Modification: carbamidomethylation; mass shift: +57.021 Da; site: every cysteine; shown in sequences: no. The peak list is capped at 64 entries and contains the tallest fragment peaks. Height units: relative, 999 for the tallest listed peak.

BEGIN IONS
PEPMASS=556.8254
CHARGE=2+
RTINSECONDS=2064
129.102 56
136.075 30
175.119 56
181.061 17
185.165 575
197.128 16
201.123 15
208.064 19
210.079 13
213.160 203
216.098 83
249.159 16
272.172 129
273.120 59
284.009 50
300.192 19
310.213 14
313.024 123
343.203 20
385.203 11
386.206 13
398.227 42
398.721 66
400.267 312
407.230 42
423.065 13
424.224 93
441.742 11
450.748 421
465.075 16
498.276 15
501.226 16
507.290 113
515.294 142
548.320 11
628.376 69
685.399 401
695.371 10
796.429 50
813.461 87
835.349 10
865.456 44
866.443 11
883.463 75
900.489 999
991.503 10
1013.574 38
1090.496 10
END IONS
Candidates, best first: {"VISQGLDKPR": "99%"}
Molecular formula: C48H85N15O15
Error: +1.2 ppm
Protein's organism: Homo sapiens
Measured neutral mass: 1111.636 Da
Ions assigned: y8 900.489, a2 185.165, y8++ 450.748, y6 685.399, y3 400.267, b2 213.160, y4 515.294, y2 272.172, y9++ 507.290, y7 813.461, int. SQ 216.098, y8-NH3 883.463, y5 628.376, y7-NH3++ 398.721, int. SQG 273.120, y1 175.119, y7-NH3 796.429, y7-H2O++ 398.227, y7++ 407.230, y9 1013.574, y6++ 343.203, b3 300.192, int. IS 201.123, int. ISQG 386.206, y8-H2O++ 441.742, b7-H2O 695.371

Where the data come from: Biological source: Homo sapiens. Fragmentation technique: HCD.